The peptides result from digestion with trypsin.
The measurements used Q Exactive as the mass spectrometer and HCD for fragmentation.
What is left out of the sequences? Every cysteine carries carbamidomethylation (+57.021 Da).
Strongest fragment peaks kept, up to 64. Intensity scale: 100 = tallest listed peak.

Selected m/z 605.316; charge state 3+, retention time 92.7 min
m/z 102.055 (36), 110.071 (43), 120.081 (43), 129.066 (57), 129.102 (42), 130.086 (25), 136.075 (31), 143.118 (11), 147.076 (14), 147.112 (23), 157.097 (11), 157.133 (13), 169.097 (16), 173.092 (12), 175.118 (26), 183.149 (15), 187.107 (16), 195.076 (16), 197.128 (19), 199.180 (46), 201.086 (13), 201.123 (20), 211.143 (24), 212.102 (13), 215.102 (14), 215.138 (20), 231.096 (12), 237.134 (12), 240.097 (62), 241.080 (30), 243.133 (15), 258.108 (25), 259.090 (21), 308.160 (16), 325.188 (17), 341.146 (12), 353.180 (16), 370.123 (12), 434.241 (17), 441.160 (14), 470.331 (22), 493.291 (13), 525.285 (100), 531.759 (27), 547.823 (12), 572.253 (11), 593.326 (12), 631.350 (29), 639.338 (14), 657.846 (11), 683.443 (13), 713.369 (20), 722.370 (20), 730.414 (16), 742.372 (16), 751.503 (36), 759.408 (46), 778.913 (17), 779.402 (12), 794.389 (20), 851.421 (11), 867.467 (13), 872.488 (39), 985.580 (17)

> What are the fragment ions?
y1 +K at 147.112, y6 at 759.408, y7 +I at 872.488, y8 +L at 985.580, y8^2 at 493.291, y10^2 +EA at 593.326, y11^2 +E at 657.846, y12^2 +E at 722.370, y13^2 +I at 778.913, b2 +EQ at 258.108, y1-H2O at 129.102, y1-NH3 at 130.086, y6-NH3 at 742.372, y12-H2O^2 at 713.369, b2-H2O at 240.097, b2-NH3 at 241.080, b3-H2O at 353.180, a1 at 102.055

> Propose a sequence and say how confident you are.
EQIEEEALINNLRDK (prob. 99%)

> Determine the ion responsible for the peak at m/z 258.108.
m/z 258.108 is identified as b2, representing the first 2 residues (EQ), charge 1+.

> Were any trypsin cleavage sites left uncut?
1, on the C-terminal side of R13.

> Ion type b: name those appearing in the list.
b2.